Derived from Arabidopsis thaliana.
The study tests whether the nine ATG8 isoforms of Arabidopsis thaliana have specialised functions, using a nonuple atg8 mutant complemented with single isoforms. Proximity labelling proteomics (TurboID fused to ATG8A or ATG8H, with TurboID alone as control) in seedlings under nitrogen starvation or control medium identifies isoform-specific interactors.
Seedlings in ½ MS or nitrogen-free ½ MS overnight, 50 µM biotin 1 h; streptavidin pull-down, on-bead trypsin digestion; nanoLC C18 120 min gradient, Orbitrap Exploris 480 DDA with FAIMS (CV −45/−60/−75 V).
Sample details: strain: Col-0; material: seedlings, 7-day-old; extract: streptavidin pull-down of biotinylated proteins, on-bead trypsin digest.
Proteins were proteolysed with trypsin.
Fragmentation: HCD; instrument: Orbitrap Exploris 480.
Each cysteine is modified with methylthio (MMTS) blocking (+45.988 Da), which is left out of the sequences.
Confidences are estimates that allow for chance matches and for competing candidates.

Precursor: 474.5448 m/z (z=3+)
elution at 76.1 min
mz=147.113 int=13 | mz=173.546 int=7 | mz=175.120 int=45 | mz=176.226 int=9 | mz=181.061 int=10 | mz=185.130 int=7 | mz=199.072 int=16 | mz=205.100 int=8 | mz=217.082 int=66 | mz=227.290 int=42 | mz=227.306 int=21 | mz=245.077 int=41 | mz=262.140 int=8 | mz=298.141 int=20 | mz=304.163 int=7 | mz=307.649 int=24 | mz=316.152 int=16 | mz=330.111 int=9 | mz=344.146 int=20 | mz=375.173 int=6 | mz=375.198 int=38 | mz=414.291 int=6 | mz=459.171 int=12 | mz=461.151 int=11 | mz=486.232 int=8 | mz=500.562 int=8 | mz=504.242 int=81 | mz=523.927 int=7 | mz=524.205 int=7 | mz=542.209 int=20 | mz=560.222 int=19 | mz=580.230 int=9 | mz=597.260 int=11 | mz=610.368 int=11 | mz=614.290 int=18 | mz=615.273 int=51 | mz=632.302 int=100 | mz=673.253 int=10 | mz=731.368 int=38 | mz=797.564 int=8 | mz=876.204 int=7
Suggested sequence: DEVDTMVQEAER (very strong, 99%)
Molecular formula: C56H92N16O25S | Theoretical neutral mass: 1420.6140 Da | Precursor error: -1.0 ppm | Bond coverage: 10 of 11 | Measured neutral mass: 1420.613 Da | Residues the ladder does not order: D1-E2
Peaks accounted for: 175.120 (y1); 304.163 (y2); 375.198 (y3); 504.242 (y4); 632.302 (y5); 731.368 (y6); 245.077 (b2); 344.146 (b3); 459.171 (b4); 560.222 (b5); 486.232 (y4-H2O); 614.290 (y5-H2O); 615.273 (y5-NH3); 307.649 (y5-H2O(2+)); 542.209 (b5-H2O); 673.253 (b6-H2O); 217.082 (a2); 316.152 (a3)